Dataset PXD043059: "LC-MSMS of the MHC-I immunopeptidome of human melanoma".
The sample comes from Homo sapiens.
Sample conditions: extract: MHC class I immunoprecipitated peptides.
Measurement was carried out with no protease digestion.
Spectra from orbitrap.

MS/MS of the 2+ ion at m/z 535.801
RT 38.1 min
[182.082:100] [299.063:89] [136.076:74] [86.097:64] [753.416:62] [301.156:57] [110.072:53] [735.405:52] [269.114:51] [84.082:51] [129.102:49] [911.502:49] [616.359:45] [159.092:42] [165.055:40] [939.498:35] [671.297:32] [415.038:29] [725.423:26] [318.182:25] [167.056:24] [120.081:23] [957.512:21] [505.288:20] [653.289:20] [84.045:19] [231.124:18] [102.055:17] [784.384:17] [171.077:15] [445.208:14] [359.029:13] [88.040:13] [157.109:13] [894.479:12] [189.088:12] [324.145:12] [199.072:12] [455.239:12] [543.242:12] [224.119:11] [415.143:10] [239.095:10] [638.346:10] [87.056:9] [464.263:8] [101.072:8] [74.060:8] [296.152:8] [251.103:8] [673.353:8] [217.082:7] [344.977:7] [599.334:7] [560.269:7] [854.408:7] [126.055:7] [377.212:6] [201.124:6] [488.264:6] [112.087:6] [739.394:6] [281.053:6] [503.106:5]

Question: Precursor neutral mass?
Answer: The neutral mass is 1069.587 Da, from (m/z − 1.00728) × 2.

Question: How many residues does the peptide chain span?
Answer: 8 residues in total.

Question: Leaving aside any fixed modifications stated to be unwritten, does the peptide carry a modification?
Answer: Nope.

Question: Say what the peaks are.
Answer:
y2+	318.18
y3+	455.24
b4+	488.26
b5+	616.36
b6+	753.42
b6++	377.21
b7+	939.50
b5-NH3+	599.33
b6-H2O+	735.41
a6+	725.42
a7+	911.50
imm. K-NH3	84.08
imm. L/I	86.10
imm. H	110.07
imm. R-NH3	112.09
imm. Y	136.08
imm. W	159.09

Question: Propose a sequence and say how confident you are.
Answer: RPYAKHWL [95%]

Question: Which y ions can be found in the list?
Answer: y2 and y3.

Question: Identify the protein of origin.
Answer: DNA-dependent protein kinase catalytic subunit (PRKDC, P78527), residues 2158 to 2165.

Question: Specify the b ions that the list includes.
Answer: b4, b5, b6 and b7.

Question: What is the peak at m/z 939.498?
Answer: The peak at m/z 939.498 is assigned to b7+, which represents the first 7 residues (RPYAKHW), charge 1+.